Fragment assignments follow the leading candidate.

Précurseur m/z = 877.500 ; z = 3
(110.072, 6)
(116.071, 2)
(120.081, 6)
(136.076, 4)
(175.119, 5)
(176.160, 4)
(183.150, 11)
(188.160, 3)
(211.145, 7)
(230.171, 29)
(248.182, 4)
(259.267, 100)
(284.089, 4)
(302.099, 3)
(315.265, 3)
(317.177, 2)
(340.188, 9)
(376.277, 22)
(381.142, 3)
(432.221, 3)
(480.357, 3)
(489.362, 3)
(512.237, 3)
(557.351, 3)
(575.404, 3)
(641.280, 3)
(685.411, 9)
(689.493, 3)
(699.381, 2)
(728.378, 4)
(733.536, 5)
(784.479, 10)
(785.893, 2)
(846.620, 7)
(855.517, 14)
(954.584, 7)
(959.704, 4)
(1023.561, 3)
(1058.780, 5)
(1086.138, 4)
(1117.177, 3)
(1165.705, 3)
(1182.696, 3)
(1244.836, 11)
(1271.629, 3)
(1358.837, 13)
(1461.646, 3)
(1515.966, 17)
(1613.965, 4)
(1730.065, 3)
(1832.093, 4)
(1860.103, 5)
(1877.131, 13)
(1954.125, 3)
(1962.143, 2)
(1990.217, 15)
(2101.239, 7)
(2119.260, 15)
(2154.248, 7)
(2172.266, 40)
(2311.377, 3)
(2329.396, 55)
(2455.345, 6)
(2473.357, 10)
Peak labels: 120.081 -> immonium F | 230.171 -> whole tag | 284.089 -> b3-H2O+ | 302.099 -> b3+ | 340.188 -> PLE internal | 376.277 -> y1+ | 381.142 -> b4-H2O+ | 480.357 -> y4++ | 512.237 -> b5+ | 641.280 -> b6+ | 733.536 -> y2+ | 846.620 -> y3+ | 959.704 -> y4+ | 1058.780 -> y5+ | 1244.836 -> y7+ | 1271.629 -> b11+ | 1515.966 -> y9+ | 1613.965 -> y10-NH3+ | 1730.065 -> y11+ | 1860.103 -> y12-NH3+ | 1877.131 -> y12+ | 1990.217 -> y13+ | 2101.239 -> y14-H2O+ | 2119.260 -> y14+ | 2311.377 -> y16-H2O+ | 2329.396 -> y16+
Hits:
* EGDPLEIFVDRDGEVILK(+229.16)K(+229.16), 99%
Mods: a TMT 6/10/11-plex tag on K18 and a TMT 6/10/11-plex tag on K19
Formula: C113[13C]8H198N26[15N]2O36
Share of listed intensity explained: 45%
Cleavages seen: 13 of 18
Protein's organism: Bacillus subtilis
Neutral mass: 2629.478 Da
Residues the ladder does not order: E1-D3, P4-L5, V9-D10, G13-E14

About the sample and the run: Sample from Bacillus subtilis PY79. Sample conditions: strain: PY79; material: mature spores; extract: high pH reversed-phase peptide fraction; fraction: 3. Protease used: trypsin. MS instrument: Orbitrap Fusion.